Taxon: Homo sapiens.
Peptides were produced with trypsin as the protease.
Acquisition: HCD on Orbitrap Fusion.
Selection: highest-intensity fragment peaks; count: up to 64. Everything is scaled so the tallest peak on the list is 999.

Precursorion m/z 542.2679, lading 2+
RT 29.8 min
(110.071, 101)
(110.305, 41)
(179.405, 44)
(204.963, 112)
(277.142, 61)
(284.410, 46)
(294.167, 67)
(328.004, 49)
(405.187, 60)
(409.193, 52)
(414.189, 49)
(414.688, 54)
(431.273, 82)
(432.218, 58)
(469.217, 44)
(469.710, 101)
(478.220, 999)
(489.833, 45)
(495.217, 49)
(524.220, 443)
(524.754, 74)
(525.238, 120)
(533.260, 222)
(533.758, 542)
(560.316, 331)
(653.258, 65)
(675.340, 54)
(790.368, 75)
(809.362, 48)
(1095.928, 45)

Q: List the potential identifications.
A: HRDDERQK
Confidence: very strong
Close rivals: n/a

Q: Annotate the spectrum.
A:
533.76: parent-NH3++
524.22: b4
560.32: y4
533.26: parent-H2O++
110.07: immonium H
431.27: y3
790.37: y6
294.17: b2
653.26: b5
277.14: b2-NH3
405.19: b6++
675.34: y5
409.19: b3
809.36: b6
469.22: b7++

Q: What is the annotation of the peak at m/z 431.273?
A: The peak at m/z 431.273 is the ion y3, which here means the last 3 residues (RQK), charge 1+.

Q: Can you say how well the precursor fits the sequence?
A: Theoretical m/z 542.2681; mass error -0.4 ppm.